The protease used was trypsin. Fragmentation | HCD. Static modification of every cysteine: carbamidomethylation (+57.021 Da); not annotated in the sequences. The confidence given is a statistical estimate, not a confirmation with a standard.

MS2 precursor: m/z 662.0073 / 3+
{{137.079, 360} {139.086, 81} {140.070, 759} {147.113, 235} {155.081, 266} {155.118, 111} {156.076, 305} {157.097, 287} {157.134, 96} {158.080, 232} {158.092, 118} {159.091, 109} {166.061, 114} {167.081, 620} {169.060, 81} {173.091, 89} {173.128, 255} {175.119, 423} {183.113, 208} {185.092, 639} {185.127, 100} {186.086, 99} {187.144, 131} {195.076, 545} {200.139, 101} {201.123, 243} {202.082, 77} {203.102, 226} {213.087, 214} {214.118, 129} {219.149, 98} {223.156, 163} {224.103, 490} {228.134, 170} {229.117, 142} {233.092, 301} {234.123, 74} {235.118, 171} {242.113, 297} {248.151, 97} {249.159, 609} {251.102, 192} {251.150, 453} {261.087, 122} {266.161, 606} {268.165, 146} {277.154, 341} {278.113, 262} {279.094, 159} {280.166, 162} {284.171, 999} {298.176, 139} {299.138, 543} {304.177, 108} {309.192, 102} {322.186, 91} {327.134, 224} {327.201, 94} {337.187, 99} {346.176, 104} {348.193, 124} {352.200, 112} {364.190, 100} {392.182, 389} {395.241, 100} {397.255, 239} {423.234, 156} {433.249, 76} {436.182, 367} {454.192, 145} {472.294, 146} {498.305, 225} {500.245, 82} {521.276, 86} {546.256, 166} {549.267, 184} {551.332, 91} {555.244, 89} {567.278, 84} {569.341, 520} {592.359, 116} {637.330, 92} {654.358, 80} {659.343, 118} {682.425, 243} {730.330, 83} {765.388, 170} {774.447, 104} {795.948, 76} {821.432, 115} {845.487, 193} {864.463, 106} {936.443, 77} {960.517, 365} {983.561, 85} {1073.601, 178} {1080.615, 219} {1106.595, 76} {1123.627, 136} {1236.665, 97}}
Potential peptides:
- ETGPSLYYIDYIATLHK | 0.99
PTMs: none
Molecular formula: C93H138N20O28
Calculated monoisotopic mass: 1982.9989 Da
Precursor mass error: +0.6 ppm
Neutral mass: 1983.000 Da
Fragment annotation: y1 147.11, a2 203.10, b2-H2O 213.09, y2-H2O 266.16, y2 284.17, y3 397.26, b5-H2O 454.19, y4 498.31, y5-H2O 551.33, b6-H2O 567.28, y5 569.34, y6 682.43, y7 845.49, y8 960.52, y9 1073.60, y10 1236.67